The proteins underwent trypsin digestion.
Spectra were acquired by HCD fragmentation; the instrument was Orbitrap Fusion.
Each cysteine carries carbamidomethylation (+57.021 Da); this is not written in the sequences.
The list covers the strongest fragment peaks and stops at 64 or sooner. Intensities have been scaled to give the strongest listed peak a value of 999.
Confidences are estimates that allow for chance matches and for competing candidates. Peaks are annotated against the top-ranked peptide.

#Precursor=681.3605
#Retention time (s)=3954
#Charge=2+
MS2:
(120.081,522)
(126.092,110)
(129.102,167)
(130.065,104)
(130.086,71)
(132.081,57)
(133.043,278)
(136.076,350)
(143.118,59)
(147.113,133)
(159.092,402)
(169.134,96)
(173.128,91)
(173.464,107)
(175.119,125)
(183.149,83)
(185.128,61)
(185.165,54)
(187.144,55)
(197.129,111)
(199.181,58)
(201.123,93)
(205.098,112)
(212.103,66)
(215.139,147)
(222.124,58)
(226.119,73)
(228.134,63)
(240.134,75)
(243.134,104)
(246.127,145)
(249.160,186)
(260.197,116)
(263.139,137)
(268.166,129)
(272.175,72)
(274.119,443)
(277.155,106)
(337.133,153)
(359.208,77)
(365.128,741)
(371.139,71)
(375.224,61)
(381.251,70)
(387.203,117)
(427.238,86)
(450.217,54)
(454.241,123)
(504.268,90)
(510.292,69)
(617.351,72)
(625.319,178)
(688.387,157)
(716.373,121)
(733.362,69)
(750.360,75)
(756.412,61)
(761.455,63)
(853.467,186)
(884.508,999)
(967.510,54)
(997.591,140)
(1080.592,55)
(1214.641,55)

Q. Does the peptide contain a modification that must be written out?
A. Nope.

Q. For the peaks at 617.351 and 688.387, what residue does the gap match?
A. The gap comes to 71.036. The residue that fits is alanine (A), residue mass 71.037.

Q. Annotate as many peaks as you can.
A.
m/z 147.113: y1
m/z 260.197: y2
m/z 375.224: y3
m/z 504.268: y4
m/z 617.351: y5
m/z 688.387: y6
m/z 884.508: y8
m/z 997.591: y9
m/z 1214.641: y11
m/z 205.098: b2
m/z 365.128: b3
m/z 129.102: y1-H2O
m/z 130.086: y1-NH3
m/z 337.133: a3
m/z 268.166: int(PVA)
m/z 381.251: int(LPVA)
m/z 510.292: int(PVALE)
m/z 625.319: int(PVALED)
m/z 120.081: immonium F
m/z 133.043: immonium C(cam)

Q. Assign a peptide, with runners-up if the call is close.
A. FGCLPVALEDLK, 0.99

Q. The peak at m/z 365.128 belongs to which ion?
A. The annotation at m/z 365.128 is b3, which stands for the first 3 residues (FGC), charge 1+.

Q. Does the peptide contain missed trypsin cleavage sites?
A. It has none.

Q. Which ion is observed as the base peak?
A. The peak at m/z 884.508 is y8: the last 8 residues (PVALEDLK), charge 1+.